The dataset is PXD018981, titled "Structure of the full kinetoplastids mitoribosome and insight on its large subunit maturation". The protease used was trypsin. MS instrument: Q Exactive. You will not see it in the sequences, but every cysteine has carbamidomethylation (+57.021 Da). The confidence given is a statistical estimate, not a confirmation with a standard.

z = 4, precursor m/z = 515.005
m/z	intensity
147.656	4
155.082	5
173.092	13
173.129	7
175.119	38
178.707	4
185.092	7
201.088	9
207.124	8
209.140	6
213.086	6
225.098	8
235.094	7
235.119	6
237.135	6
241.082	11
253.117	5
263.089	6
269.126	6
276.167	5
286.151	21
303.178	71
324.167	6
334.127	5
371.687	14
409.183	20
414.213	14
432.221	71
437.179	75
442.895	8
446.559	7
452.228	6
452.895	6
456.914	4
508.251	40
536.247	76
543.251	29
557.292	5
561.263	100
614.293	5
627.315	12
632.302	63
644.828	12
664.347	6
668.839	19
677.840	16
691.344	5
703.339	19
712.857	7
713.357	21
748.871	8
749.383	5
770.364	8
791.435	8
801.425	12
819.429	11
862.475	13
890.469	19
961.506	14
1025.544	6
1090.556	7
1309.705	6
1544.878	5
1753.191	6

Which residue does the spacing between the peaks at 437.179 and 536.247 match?
Gap of 99.068 observed, consistent with residue mass 99.068 for valine (V).

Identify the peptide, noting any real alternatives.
{"[Gln->pyro-Glu]-QTSHVPHVRPMTAAEEQR": "99%"}

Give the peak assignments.
mz,ion
155.082,int TA-H2O
173.092,int TA
175.119,y1+
185.092,a2+
201.088,int AE
207.124,int PH-CO
209.140,int HV-CO
213.086,b2+
225.098,int SH
235.119,int PH
237.135,int HV
286.151,y2-NH3+
303.178,y2+
324.167,int SHV
409.183,a4+
414.213,y3-H2O+
432.221,y3+
437.179,b4+
452.228,b12+++
508.251,a5+
536.247,b5+
543.251,y4-H2O+
561.263,y4+
614.293,y5-H2O+
627.315,b11++
632.302,y5+
668.839,b12-H2O++
677.840,b12++
703.339,y6+
712.857,y12++
713.357,b13++
748.871,b14++
770.364,b7+

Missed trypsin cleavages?
None present.

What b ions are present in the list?
b2, b4, b5, b7, b11, b12, b13 and b14.